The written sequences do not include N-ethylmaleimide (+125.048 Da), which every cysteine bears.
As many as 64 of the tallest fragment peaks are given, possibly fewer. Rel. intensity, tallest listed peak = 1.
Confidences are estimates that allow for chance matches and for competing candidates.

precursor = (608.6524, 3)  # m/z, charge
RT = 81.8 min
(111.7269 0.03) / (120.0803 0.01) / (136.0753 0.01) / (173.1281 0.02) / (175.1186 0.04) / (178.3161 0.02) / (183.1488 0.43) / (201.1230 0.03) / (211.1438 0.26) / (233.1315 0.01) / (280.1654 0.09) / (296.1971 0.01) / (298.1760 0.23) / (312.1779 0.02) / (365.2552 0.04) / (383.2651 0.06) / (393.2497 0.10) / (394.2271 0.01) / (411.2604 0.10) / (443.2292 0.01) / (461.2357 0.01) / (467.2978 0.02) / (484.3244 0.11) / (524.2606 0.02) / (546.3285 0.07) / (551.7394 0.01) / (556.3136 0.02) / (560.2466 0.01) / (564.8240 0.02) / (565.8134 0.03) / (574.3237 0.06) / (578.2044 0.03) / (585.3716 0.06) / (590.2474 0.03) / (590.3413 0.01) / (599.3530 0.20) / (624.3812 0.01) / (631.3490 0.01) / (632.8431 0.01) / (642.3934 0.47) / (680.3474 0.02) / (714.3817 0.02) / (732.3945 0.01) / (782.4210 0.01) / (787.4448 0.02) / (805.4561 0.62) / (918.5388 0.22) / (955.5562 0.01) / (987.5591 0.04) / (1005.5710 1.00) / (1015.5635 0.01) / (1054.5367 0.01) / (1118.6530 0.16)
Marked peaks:
y1 +R	175.1186
y2 +H	312.1779
y4 +PD	524.2606
y6 +GV	680.3474
y10	1054.5367
y12++ +PI	632.8431
y15++ +ALD	782.4210
a2	233.1315
F immonium	120.0803
Possible sequences:
1. M[Oxidation]IALDPIGFGLGVPDHR, probability 90%
Modifications: oxidation on M1; Monoisotopic mass: 1822.9400 Da; Share of listed intensity explained: 3%; Backbone bonds with an ion: 7 of 16; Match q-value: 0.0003; Organism: Rhodotorula toruloides; Measured neutral mass: 1822.935 Da

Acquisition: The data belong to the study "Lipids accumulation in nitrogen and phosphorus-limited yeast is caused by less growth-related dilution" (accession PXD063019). Species listed for the study: Yarrowia lipolytica and Rhodotorula toruloides. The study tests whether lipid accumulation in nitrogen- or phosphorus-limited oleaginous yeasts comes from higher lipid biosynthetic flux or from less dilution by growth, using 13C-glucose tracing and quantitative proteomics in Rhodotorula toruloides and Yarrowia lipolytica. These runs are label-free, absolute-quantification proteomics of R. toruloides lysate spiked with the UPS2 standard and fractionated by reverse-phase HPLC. Conditions of this sample: strain: IFO0880; material: cells; method: label-free data-dependent acquisition, Orbitrap Fusion Lumos. Proteolytic enzyme: trypsin. MS2 fragmentation method: HCD.